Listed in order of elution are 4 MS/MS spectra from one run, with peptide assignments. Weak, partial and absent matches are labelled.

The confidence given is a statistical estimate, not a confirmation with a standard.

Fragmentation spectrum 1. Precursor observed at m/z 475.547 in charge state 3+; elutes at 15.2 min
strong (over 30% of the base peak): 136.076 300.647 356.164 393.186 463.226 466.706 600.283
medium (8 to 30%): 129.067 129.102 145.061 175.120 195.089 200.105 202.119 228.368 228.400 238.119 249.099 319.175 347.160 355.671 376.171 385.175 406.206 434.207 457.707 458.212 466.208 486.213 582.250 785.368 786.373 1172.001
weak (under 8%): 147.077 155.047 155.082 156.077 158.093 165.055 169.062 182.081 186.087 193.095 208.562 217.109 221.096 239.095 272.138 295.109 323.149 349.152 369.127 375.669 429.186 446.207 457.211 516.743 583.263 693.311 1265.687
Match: AGSSSSYGQHGSGSR
Probability correct: 90%
Other candidates: none
Share of listed intensity explained: 61%; Protein match: Hornerin (HRNR, Q86YZ3); Protein's organism: Homo sapiens; Observed mass: 1423.619 Da; Specificity: one end was not made by the enzyme
Annotation:
y(5)	463.226
immonium Y	136.076
y(6)	600.283
y(6)++	300.647
y(7)-NH3++	356.164
y(8)++	393.186
y(9)-NH3++	466.208
y(1)	175.120
y(7)-H2O++	355.671
y(4)	406.206
y(3)	319.175
b(13)++	582.250
internal-HG	195.089
b(2)	129.067
internal-YGQH	486.213
y(8)	785.368
internal-GS	145.061
y(6)-NH3	583.263
y(1)-NH3	158.093
internal-YG-CO	193.095
y(5)-NH3	446.207
internal-GQ	186.087
internal-YG	221.096
internal-YGQ	349.152
internal-GQH	323.149

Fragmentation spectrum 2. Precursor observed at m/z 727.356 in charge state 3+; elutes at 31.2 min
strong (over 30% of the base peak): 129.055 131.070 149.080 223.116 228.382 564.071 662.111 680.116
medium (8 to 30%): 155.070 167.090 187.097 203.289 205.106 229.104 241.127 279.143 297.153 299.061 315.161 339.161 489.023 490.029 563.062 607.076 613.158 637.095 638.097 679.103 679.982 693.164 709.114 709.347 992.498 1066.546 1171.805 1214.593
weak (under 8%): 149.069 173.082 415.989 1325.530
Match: QAPGKGLEWVAVM[Oxidation]SYNGNNK as its M+1 isotope
Probability correct: 25%
Other candidates: QAPGKGLEWVAVM[Oxidation]SYN[Deamidated]GNNK (prob. 25%)
Observed mass: 2179.046 Da (M+1 peak)
Annotation for the first candidate:
b(3)	297.153
b(3)-H2O	279.143
b(10)	1066.546
y(6)	709.347

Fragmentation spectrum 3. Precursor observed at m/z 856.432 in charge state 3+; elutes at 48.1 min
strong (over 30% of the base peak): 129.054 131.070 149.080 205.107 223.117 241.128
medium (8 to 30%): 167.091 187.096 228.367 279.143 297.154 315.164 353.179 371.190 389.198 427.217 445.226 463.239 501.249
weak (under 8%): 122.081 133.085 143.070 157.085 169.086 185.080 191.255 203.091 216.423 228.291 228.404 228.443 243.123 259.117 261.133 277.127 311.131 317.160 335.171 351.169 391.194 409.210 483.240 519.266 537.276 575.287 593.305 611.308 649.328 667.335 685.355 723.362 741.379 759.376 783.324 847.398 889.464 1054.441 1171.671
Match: YPGKFYRVSQSALNPHQSPDFK as its M+1 isotope
Probability correct: 15%
Other candidates: SPSHTSLSARSSRSTSTSTSQSSIK (prob. 10%)
Observed mass: 2566.274 Da (M+1 peak)
Annotation for the first candidate:
y(3)++	205.107
b(5)++	297.154
b(2)	261.133
b(5)-H2O	575.287
b(5)	593.305
y(3)	409.210
y(3)-H2O	391.194

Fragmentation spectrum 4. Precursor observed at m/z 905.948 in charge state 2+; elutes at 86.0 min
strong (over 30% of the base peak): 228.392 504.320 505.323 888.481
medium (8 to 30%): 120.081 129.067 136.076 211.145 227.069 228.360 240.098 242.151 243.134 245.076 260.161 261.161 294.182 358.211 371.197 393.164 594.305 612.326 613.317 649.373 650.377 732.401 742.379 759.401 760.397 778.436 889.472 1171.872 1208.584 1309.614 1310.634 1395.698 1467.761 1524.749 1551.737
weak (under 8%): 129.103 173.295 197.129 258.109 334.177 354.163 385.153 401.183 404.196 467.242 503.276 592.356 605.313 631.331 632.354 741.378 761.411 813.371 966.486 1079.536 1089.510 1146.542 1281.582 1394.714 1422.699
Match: EDVPSERYLGYLEQL
Probability correct: 99%
Other candidates: none
Share of listed intensity explained: 27%; Protein match: Alpha-S1-casein (CSN1S1, P02662); Protein's organism: Bos taurus; Observed mass: 1809.881 Da; Specificity: one end was not made by the enzyme
Annotation:
y(2)-NH3	243.134
b(2)	245.076
y(2)-H2O	242.151
b(11)	1309.614
immonium Y	136.076
b(13)	1551.737
y(12)	1467.761
y(2)	260.161
y(3)-H2O	371.197
b(2)-H2O	227.069
b(11) M+1	1310.634
a(12) M+1	1395.698
b(10)	1146.542
b(12)	1422.699
b(9)	1089.510
a(12)	1394.714
b(7)	813.371
internal-YLG	334.177

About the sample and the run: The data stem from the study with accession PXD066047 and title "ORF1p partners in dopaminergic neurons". The study's record names Homo sapiens and Mus musculus. Peptides were produced with trypsin as the protease. The spectra come from Orbitrap Exploris 480, and fragmentation was by HCD.